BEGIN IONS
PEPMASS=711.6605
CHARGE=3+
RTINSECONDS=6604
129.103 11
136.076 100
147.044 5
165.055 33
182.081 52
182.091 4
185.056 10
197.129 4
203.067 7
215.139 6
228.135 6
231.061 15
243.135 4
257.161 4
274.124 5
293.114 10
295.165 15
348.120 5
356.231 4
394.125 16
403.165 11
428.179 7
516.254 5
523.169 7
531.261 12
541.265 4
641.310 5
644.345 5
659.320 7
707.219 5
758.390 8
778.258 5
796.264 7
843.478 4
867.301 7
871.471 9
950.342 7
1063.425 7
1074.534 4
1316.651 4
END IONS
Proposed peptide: DDYESDAATIVQKC(cam)LEIY
Estimated confidence: probable
Formula: C92H141N21O35S
Precursor error: -1.1 ppm
Matched intensity: 71%
Neutral mass: 2131.960 Da
Annotation: immonium Y at 136.076; y1+ at 182.081; internal TI-H2O at 197.129; a2+ at 203.067; internal TI at 215.139; internal VQ at 228.135; b2+ at 231.061; internal LE at 243.135; internal QK at 257.161; internal C(cam)L at 274.124; internal YE at 293.114; y2+ at 295.165; internal VQK at 356.231; b3+ at 394.125; internal C(cam)LE at 403.165; b4+ at 523.169; internal KC(cam)LE at 531.261; b6-H2O+ at 707.219; b7-H2O+ at 778.258; b7+ at 796.264; b8+ at 867.301; b9-H2O+ at 950.342; b10-H2O+ at 1063.425

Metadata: The protease here was Asp-N. The spectra come from Orbitrap Exploris 480, and fragmentation was by HCD.